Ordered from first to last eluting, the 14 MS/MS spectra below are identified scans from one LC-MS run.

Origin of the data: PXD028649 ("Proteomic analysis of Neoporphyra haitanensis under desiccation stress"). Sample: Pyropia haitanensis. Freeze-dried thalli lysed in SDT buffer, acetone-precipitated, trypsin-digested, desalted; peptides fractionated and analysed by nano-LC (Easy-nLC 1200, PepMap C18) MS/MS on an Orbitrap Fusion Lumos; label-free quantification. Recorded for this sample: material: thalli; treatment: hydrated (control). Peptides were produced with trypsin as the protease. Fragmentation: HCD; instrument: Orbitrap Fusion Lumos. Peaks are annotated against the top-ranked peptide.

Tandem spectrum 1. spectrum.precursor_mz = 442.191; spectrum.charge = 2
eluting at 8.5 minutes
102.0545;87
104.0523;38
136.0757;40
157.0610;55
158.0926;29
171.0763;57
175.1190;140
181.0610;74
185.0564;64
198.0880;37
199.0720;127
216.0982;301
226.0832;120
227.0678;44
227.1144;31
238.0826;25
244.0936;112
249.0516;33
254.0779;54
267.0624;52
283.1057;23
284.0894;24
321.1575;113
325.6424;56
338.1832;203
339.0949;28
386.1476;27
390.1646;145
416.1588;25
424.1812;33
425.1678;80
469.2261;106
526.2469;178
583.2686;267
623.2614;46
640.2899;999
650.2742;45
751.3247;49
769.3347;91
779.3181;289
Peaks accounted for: y_1 +R 175.1190 | y_3 +M(ox)F 469.2261 | y_4 +G 526.2469 | y_5 +G 583.2686 | y_6 +G 640.2899 | y_7 +E 769.3347 | b_2 +NE 244.0936 | y_1-NH3 158.0926 | y_6-NH3 623.2614 | y_7-H2O 751.3247 | b_2-H2O 226.0832 | b_2-NH3 227.0678 | b_3-H2O 283.1057 | b_3-NH3 284.0894 | a_2 216.0982 | E immonium 102.0545 | M immonium 104.0523
Top hit: NEGGGM(ox)FR
Confidence: 99%
Chemical formula: C35H54N12O13S; Monoisotopic mass: 882.3654 Da

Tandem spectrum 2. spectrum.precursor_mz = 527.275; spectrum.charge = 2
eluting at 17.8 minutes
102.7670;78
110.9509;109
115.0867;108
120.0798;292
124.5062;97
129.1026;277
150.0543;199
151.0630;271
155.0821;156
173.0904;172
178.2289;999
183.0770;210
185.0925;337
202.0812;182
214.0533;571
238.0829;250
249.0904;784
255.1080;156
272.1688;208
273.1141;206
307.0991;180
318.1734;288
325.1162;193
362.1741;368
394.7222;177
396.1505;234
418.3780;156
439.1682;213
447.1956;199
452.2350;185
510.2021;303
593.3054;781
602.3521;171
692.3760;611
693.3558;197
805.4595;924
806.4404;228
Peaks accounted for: y_3 +NGK 318.1734 | y_5 +FQ 593.3054 | y_6 +V 692.3760 | y_7 +I 805.4595 | b_2 +TM(ox) 249.0904 | b_3 +I 362.1741 | y_1-H2O 129.1026 | y_7-NH3++ 394.7222 | b_2-CH4SO 185.0925 | int FQNG 447.1956 | F immonium 120.0798
Top hit: TM(ox)IVFQNGK
Confidence: 99%
Chemical formula: C46H76N12O14S; Monoisotopic mass: 1052.5325 Da; From protein: Uncharacterized protein (I4F81_006028, A0ACC3C0T4)

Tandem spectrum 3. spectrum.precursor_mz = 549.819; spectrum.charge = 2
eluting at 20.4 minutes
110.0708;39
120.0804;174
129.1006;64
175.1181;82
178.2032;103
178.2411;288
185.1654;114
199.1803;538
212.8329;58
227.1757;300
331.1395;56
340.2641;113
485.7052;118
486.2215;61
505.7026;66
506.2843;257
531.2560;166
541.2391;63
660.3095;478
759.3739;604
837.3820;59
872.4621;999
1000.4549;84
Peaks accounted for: y_1 +R 175.1181 | y_4 +NNQ 531.2560 | y_5 +E 660.3095 | y_6 +V 759.3739 | y_7 +I 872.4621 | b_2 +LI 227.1757 | b_3 +I 340.2641 | a_2 199.1803
Top hit: LIIVENNQR
Confidence: 99%
Chemical formula: C47H83N15O15; Monoisotopic mass: 1097.6193 Da

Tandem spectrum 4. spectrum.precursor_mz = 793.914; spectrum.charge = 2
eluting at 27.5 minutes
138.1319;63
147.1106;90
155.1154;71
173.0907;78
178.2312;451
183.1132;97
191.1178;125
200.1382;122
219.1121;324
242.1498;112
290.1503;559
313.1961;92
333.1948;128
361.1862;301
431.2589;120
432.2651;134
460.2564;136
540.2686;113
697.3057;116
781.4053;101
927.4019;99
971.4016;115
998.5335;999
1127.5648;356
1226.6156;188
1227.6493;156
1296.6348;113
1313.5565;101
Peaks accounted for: y_1 +K 147.1106 | y_5 431.2589 | y_11 998.5335 | y_12 +E 1127.5648 | y_13 +V 1226.6156 | b_2 +FA 219.1121 | b_3 +A 290.1503 | b_4 +A 361.1862 | b_5 +V 460.2564 | y_2-H2O 200.1382 | a_2 191.1178 | int AAV 242.1498
Top hit: FAAAVEPDNAAVAAAAK
Confidence: 90%
Chemical formula: C70H111N19O23; Monoisotopic mass: 1585.8100 Da; From protein: Uncharacterized protein (I4F81_003850, A0ACC3BUA8)

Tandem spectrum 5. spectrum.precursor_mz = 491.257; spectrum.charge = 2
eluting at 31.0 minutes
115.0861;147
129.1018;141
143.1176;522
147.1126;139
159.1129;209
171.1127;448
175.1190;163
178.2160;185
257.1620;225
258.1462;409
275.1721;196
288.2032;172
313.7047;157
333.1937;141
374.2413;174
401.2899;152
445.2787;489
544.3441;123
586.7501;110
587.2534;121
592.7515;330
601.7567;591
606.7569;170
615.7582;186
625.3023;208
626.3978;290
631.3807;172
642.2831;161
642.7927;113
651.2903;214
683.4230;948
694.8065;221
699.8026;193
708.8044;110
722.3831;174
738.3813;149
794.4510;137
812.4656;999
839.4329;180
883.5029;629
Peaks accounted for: y_1 +K 147.1126 | y_2 +W 333.1937 | y_4 +EY 625.3023 | y_5 +L 738.3813 | y_6 +T 839.4329 | y_1-H2O 129.1018 | a_2 115.0861
Top hit: AATLEYWK
Confidence: 90%
Chemical formula: C47H68N10O13; Monoisotopic mass: 980.4967 Da; From protein: Uncharacterized protein (I4F81_005190, A0ACC3BXJ3)

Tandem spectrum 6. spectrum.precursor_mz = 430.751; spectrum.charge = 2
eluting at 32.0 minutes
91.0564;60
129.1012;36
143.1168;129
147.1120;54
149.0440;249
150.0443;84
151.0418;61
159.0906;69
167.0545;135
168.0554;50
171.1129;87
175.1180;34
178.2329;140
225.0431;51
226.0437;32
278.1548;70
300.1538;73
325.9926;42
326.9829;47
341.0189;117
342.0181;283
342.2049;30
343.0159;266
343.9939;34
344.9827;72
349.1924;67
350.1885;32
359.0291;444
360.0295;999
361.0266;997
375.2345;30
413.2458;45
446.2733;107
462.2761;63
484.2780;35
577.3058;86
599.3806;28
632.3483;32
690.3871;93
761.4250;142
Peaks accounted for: y_1 +K 147.1120 | y_2 +M 278.1548 | y_3 +A 349.1924 | y_4 +I 462.2761 | y_5 +D 577.3058 | y_6 +L 690.3871 | y_7 +A 761.4250 | b_2 +VA 171.1129 | y_1-H2O 129.1012 | a_2 143.1168
Top hit: VALDIAMK
Confidence: 90%
Chemical formula: C38H69N9O11S; Monoisotopic mass: 859.4837 Da; From protein: Uncharacterized protein (I4F81_007017, A0ACC3C419)

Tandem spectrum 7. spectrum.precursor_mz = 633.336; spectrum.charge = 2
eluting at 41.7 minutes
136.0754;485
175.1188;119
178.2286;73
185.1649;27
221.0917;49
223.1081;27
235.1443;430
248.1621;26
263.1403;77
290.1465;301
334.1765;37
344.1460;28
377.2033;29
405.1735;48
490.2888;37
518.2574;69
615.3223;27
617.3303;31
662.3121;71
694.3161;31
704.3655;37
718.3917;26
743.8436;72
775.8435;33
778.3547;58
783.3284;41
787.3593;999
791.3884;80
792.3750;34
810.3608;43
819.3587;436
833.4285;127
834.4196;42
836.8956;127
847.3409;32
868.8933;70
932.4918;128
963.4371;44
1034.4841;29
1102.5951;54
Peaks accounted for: y_2 +TK 248.1621 | y_3 +E 377.2033 | y_4 +I 490.2888 | y_6 +EV 718.3917 | y_7 +D 833.4285 | y_8 +V 932.4918 | y_10 +GI 1102.5951 | b_2 +YG 221.0917 | b_3 +I 334.1765 | int VDE 344.1460 | Y immonium 136.0754
Top hit: YGIVDEVIETK
Confidence: 99%
Chemical formula: C57H92N12O20; Monoisotopic mass: 1264.6551 Da; From protein: Uncharacterized protein (I4F81_007564, A0ACC3C4E2)

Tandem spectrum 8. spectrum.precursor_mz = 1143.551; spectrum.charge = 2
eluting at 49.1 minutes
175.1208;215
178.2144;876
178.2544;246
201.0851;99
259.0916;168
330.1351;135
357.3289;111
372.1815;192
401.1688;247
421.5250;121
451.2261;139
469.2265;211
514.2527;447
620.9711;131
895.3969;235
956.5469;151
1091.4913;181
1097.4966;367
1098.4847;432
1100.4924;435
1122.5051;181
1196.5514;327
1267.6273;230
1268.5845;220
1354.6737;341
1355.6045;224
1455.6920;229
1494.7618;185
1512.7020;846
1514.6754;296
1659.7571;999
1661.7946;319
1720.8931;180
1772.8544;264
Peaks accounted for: y_1 +R 175.1208 | y_3 +FE 451.2261 | y_8 895.3969 | y_10 +TT 1097.4966 | y_11 +V 1196.5514 | y_14 +TSA 1455.6920 | y_15 +G 1512.7020 | y_16 +F 1659.7571 | y_17 +I 1772.8544 | b_4 401.1688 | b_5 +L 514.2527 | int EE 259.0916 | int EEL 372.1815
Top hit: AAEELIFGTSAVTTGASNDFER
Confidence: 90%
Chemical formula: C98H152N26O37; Monoisotopic mass: 2285.0812 Da; From protein: Uncharacterized protein (I4F81_001363, A0ACC3BMM8)

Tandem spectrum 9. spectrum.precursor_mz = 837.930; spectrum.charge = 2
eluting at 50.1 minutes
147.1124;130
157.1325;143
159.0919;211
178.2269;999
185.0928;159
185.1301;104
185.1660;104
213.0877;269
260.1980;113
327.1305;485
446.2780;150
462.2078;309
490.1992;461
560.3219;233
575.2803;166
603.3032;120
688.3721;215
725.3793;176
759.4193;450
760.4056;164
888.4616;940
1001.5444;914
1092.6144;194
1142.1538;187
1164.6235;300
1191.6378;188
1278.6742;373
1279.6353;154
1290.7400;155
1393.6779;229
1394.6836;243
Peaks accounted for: y_1 +K 147.1124 | y_2 +L 260.1980 | y_3 +W 446.2780 | y_4 +N 560.3219 | y_6 +AQ 759.4193 | y_7 +E 888.4616 | y_8 +I 1001.5444 | y_11 +DNY 1393.6779 | b_2 +LA 185.1301 | a_2 157.1325 | int PD-CO 185.0928 | int PD 213.0877 | int PDN 327.1305 | int PDNY 490.1992 | W immonium 159.0919 | y_11 M+1 1394.6836
Top hit: LAPDNYIEAQNWLK
Confidence: 99%
Chemical formula: C77H115N19O23; Monoisotopic mass: 1673.8413 Da

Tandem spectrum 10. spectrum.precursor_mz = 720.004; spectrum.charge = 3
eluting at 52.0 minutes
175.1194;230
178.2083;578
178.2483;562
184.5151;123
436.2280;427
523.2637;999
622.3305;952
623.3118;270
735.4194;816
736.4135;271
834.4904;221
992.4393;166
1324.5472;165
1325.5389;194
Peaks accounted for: y_1 +R 175.1194 | y_4 +GFG 436.2280 | y_5 +S 523.2637 | y_6 +V 622.3305 | y_7 +L 735.4194 | y_8 +V 834.4904
Top hit: DGSLSYVEDNDEVLVSGFGR
Confidence: 90%
Chemical formula: C92H140N24O36; Monoisotopic mass: 2156.9862 Da; From protein: Uncharacterized protein (I4F81_005723, A0ACC3BYQ4)

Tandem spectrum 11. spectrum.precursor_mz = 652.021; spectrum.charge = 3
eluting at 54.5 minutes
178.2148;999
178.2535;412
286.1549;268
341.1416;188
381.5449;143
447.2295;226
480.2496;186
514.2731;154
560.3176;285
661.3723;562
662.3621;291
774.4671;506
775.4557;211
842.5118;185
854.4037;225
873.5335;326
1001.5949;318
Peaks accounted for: y_4 447.2295 | y_5 +L 560.3176 | y_6 +T 661.3723 | b_2 +VW 286.1549 | b_4 +LD 514.2731 | b_7 +PNE 854.4037
Top hit: VWLDPNEVQVITLANSR
Confidence: 90%
Chemical formula: C87H140N24O27; Monoisotopic mass: 1953.0320 Da; From protein: Uncharacterized protein (I4F81_006937, A0ACC3C2N2)

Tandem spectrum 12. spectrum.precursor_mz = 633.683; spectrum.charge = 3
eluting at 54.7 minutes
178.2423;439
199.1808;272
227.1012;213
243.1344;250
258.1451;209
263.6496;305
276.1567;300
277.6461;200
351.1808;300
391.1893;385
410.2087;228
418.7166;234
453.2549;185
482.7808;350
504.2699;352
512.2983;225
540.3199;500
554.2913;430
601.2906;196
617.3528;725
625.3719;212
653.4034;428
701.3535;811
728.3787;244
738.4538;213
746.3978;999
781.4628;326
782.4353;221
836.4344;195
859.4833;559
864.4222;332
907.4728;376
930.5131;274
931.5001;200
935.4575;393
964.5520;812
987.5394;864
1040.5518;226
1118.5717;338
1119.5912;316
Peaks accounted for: y_2 +EK 276.1567 | y_3 +D 391.1893 | y_4 +L 504.2699 | y_5 +L 617.3528 | y_6 +E 746.3978 | y_7 +I 859.4833 | y_8 +A 930.5131 | y_9 +G 987.5394 | y_10 +M 1118.5717 | b_5 540.3199 | b_6 +I 653.4034 | b_7 +Q 781.4628 | b_10 +MGA 1040.5518 | y_2-H2O 258.1451 | y_6-H2O 728.3787 | a_2 199.1808 | int IE 243.1344
Top hit: ILQQGIQMGAIELLDEK
Confidence: 99%
Chemical formula: C83H143N21O27S; Monoisotopic mass: 1898.0183 Da; From protein: Uncharacterized protein (I4F81_003334, A0ACC3BRW8)

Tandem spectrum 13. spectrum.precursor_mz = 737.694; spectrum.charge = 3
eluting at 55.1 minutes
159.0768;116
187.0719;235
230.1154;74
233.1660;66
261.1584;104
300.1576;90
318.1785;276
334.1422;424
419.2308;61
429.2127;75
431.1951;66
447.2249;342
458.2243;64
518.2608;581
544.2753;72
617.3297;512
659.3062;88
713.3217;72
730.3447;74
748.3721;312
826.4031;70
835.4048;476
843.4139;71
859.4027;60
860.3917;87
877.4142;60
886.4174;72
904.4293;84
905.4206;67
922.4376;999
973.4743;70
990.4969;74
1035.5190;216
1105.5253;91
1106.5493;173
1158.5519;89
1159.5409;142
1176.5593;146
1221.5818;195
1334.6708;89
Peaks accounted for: y_2 +NK 261.1584 | y_3 +G 318.1785 | y_5 +AE 518.2608 | y_6 +V 617.3297 | y_7 +M 748.3721 | y_8 +S 835.4048 | y_9 +S 922.4376 | y_10 +L 1035.5190 | y_11 +A 1106.5493 | y_12 +D 1221.5818 | y_13 +L 1334.6708 | b_2 +GE 187.0719 | b_3 +F 334.1422 | b_4 +L 447.2249 | b_8 877.4142 | b_9 +L 990.4969 | b_10 +D 1105.5253 | b_11 +A 1176.5593 | y_9-H2O 904.4293 | b_4-H2O 429.2127 | b_8-H2O 859.4027 | b_8-NH3 860.3917 | b_9-NH3 973.4743 | b_11-H2O 1158.5519 | b_11-NH3 1159.5409 | a_2 159.0768 | a_4 419.2308 | int TQ 230.1154 | int LDA 300.1576 | int SNTQ 431.1951 | int TQLD 458.2243
Top hit: GEFLSNTQLDALSSMVAEGNK
Confidence: 99%
Chemical formula: C93H151N25O35S; Monoisotopic mass: 2210.0525 Da

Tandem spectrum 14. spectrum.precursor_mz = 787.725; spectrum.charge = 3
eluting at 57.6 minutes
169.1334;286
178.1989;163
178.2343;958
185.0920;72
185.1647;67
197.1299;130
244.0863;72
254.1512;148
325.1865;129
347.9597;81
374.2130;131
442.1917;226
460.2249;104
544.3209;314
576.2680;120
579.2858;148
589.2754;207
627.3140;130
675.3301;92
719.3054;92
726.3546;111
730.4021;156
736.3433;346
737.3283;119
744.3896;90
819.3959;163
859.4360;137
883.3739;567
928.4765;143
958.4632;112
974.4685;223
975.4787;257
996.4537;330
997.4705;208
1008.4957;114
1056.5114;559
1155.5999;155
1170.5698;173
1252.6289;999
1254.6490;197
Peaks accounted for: y_5 579.2858 | y_6 +F 726.3546 | y_10 1056.5114 | y_12 +PV 1252.6289 | b_4 460.2249 | b_5 +E 589.2754 | b_6 +F 736.3433 | b_7 +M(ox) 883.3739 | b_8 +I 996.4537 | b_6-NH3 719.3054 | int PVG 254.1512 | int M(ox)IL 374.2130
Top hit: LAM(ox)QEFM(ox)ILPVGATTFTEAMK
Confidence: 90%
Chemical formula: C105H169N23O32S3; Monoisotopic mass: 2360.1466 Da; From protein: Uncharacterized protein (I4F81_000164, A0ACC3BJ79)